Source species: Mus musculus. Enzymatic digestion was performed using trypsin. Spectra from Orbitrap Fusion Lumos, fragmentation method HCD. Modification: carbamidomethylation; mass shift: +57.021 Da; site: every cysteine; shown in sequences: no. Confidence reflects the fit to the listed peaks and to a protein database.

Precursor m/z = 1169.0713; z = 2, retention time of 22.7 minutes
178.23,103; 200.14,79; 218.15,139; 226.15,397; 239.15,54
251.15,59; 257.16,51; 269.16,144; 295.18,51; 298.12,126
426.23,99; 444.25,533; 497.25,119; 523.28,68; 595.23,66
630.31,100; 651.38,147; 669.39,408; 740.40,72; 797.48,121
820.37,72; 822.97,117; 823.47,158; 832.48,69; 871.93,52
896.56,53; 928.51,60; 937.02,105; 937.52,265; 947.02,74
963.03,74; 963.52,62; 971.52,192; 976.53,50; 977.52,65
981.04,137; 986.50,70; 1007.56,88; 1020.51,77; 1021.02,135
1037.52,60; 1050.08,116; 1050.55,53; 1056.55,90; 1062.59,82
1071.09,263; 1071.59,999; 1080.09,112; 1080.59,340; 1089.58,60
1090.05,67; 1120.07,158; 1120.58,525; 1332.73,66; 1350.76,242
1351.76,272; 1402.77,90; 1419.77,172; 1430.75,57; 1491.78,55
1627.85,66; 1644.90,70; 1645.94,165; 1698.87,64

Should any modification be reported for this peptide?
Yes. To be listed: phosphorylation on S3 and phosphorylation on S8.

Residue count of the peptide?
It contains 20 residues.

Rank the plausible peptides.
AKS(+79.97)PMPKS(+79.97)PVEEVKPKPEAK
Est. probability: 99%

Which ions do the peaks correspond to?
b2: 200.14
y2: 218.15
b3-H3PO4: 269.16
y4-H2O: 426.23
y4: 444.25
b5-H3PO4: 497.25
b5: 595.23
y6-H2O: 651.38
y6: 669.39
y7: 797.48
b7: 820.37
y15-H3PO4²⁺: 822.97
y15-H3PO4²⁺ isotope: 823.47
y8: 896.56
y17-H3PO4²⁺: 937.02
y18-H3PO4²⁺: 1020.51
prec-H3PO4²⁺: 1120.07
y12: 1350.76
y12 isotope: 1351.76
y13-H3PO4: 1419.77
y14-H2O: 1627.85

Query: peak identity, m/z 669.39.
The ion observed at m/z 669.39 is y6. It represents the last 6 residues (PKPEAK), charge 1+.

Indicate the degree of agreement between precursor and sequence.
Compared with the calculated m/z (1169.0699), the error amounts to +1.2 ppm.

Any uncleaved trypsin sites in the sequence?
After K2 and K7; 2 in total.